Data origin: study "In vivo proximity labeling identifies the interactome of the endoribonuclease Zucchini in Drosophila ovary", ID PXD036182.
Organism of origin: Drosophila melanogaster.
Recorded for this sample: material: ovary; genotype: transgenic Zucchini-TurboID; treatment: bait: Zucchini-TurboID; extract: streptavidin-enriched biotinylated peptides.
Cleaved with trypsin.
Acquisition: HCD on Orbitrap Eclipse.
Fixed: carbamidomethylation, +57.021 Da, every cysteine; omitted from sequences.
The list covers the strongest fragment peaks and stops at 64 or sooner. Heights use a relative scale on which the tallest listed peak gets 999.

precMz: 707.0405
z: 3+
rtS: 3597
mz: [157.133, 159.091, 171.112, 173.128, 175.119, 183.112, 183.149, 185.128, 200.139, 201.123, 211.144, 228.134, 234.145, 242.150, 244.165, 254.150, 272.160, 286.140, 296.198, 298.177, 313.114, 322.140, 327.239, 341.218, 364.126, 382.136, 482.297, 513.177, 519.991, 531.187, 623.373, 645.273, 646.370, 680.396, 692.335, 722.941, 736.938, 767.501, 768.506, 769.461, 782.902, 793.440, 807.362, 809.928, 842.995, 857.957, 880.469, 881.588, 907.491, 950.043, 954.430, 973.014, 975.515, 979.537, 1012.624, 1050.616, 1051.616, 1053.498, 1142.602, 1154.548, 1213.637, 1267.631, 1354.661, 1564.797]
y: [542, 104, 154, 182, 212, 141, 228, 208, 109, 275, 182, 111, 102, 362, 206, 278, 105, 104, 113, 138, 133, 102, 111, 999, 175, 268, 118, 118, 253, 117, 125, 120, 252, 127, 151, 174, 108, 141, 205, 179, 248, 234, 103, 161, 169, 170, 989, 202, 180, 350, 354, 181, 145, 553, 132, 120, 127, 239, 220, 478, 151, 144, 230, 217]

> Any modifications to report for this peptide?
Nope.

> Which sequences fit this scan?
{"AIGLAEPLSITVFDYGTSHK": "98%"}

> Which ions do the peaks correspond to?
157.133  a2
185.128  b2
242.150  b3
298.177  internal PLS
322.140  internal YGT
692.335  y6
782.902  y14++
807.362  y7
954.430  y8
1053.498  y9
1154.548  y10
1267.631  y11
1354.661  y12
1564.797  y14

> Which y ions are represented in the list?
y6, y7, y8, y9, y10, y11, y12 and y14.

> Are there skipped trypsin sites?
No, none.

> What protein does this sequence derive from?
S-adenosylmethionine synthase (Sams, P40320), residues 332 to 351 (not unique: other genes encoding it, 2).